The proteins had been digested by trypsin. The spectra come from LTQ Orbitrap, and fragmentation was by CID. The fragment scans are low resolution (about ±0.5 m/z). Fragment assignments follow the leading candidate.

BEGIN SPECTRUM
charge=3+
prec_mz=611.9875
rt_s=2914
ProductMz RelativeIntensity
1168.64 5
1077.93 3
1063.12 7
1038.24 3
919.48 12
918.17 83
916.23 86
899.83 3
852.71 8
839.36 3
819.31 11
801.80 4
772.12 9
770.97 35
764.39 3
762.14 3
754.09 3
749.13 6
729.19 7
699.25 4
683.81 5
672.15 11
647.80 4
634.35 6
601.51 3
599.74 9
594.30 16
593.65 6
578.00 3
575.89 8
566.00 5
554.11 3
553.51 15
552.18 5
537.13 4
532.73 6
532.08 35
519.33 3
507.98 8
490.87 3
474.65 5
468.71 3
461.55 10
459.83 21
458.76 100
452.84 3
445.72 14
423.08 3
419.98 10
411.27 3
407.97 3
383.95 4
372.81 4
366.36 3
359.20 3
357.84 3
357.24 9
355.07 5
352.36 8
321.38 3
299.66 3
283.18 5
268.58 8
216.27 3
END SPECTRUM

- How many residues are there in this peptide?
  Residues: 16.

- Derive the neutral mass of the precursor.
  Multiplying (m/z − 1.00728) by 3 gives a neutral mass of 1832.941 Da.

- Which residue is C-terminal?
  K, lysine.

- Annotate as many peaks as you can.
  y6 762.14, y7 819.31, y8 916.23, y8 2+ 458.76, y9 1063.12, y9 2+ 532.08, b6 672.15, b7 770.97, b8 918.17, b9 2+ 507.98, b12 2+ 683.81, b7-NH3 754.09, b7 M+1 772.12

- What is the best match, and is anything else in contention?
  DSKEVIVFPGFFGYTK [0.99]

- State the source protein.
  Aspartokinase (C8U37_105124, A0A2T5IN30), residues 172 to 187.

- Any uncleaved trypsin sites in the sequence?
  The count is 1, after K3.

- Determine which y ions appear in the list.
  y6, y7, y8 and y9.